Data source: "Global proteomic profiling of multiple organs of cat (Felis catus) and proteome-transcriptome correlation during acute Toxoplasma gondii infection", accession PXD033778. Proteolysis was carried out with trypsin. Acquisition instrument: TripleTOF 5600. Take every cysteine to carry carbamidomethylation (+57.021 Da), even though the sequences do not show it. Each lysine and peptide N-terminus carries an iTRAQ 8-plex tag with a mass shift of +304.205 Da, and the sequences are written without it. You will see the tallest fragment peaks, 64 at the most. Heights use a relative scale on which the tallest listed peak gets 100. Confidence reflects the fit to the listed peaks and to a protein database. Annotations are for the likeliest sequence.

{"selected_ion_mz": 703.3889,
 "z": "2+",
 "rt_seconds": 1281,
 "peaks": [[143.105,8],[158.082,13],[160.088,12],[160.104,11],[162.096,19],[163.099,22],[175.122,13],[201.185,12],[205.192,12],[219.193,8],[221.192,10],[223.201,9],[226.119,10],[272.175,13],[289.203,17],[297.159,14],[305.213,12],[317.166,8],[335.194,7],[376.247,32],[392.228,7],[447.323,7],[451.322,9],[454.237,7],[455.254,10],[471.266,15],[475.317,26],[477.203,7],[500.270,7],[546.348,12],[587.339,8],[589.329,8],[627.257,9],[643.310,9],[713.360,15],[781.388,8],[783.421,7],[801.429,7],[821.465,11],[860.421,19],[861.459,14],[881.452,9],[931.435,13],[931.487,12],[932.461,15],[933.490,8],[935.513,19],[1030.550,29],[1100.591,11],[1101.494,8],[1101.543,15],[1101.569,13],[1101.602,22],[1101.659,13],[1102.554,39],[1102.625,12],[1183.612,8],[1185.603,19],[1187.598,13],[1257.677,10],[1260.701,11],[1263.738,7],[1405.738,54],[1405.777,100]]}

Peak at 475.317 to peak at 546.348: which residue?
Spacing 71.031 -> alanine (A), residue mass 71.037.

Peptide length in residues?
Residues: 10.

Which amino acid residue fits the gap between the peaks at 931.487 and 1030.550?
With a residue mass of 99.068, valine (V) matches the gap of 99.063.

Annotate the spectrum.
y1 +R: 175.122
y4 +PQA: 471.266
y6 +QN: 713.360
y7 +F: 860.421
y8 +A: 931.487
y9 +V: 1030.550
b1 +A: 376.247
b2 +V: 475.317
b3 +A: 546.348
b5 +FQ: 821.465
b6 +N: 935.513
y4-NH3: 454.237
a2: 447.323
p: 1405.777
tag ion: 305.213

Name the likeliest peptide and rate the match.
AVAFQNPQAR - 90%

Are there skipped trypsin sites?
The peptide contains none.

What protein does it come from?
Ubiquinol-cytochrome c reductase core protein 2 (UQCRC2, A0ABI7YQ76), residues 163 to 172.

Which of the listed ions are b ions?
b1, b2, b3, b5 and b6.